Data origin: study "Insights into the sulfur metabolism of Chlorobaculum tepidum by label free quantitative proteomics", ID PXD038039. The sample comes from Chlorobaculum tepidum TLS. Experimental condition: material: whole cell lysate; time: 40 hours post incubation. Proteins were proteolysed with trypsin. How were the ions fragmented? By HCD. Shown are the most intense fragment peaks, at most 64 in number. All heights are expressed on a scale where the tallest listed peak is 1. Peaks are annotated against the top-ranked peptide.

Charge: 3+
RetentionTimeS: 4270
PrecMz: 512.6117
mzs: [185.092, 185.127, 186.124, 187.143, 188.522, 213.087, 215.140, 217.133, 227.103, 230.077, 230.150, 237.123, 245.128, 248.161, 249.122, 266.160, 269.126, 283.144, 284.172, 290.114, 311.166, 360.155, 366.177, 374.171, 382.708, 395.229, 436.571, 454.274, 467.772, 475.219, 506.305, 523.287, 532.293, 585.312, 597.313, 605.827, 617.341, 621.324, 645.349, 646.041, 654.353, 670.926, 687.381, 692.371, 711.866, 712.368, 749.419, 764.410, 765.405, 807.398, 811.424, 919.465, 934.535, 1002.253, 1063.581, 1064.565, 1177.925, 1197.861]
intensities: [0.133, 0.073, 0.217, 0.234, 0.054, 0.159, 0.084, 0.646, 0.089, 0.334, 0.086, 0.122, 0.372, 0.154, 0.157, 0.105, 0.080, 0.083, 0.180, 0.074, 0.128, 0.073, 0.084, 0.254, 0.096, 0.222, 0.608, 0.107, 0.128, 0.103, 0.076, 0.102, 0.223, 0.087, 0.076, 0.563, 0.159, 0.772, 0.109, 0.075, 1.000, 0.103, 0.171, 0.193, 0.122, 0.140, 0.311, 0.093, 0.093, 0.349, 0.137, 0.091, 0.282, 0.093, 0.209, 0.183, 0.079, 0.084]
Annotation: 187.143 (a2+); 215.140 (b2+); 266.160 (y2-H2O+); 284.172 (y2+); 382.708 (y6++); 454.274 (y4+); 597.313 (y11++); 617.341 (y5+); 711.866 (y13++); 712.368 (y13++ iso1); 764.410 (y6+); 1064.565 (y10+)
Ranked matches: {"LTKETAGAFYAVHK": "highly likely"}
Modified residues: none
Explained intensity: 14%
Bonds covered: 8 of 13
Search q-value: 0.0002
Organism: Chlorobaculum tepidum
Neutral mass: 1534.813 Da
Order not fixed by the main ion series: T5-A8, A11-V12, H13-K14